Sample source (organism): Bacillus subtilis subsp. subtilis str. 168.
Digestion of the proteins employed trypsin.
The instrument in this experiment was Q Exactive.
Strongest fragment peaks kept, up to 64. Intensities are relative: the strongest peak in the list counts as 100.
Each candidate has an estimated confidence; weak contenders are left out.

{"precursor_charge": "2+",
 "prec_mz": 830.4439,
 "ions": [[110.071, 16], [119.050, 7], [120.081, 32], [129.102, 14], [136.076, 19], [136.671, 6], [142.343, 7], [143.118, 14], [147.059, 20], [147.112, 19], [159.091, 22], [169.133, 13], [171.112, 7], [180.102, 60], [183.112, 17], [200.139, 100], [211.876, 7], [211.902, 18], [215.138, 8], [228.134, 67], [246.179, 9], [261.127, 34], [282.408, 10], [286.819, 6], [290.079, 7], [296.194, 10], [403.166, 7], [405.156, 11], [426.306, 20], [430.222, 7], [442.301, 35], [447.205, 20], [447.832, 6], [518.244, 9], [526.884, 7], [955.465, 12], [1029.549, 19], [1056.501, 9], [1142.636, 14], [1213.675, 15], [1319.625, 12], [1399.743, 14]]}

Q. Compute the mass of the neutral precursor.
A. The value is 1658.873 Da, the product of (m/z − 1.00728) and 2.

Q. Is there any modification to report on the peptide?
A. Yes, this peptide carries oxidation on M2.

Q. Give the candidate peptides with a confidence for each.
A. LM(ox)WALGQSSDLPVVK, 0.99

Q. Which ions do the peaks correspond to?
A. [(129.102, "y1-18"), (147.112, "y1"), (159.091, "immonium W"), (246.179, "y2"), (261.127, "b2"), (296.194, "PVV internal"), (405.156, "M(ox)WA internal"), (442.301, "y4"), (447.205, "b3"), (518.244, "b4"), (1029.549, "y10"), (1142.636, "y11"), (1213.675, "y12"), (1399.743, "y13")]

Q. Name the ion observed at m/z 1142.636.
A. For m/z 1142.636, the assignment is y11: the last 11 residues (LGQSSDLPVVK), charge 1+.

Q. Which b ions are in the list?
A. b2, b3 and b4.

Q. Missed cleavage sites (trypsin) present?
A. Missed cleavages: none.

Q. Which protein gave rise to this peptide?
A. L-asparaginase 1 (ansA, P26900), residues 302 to 316.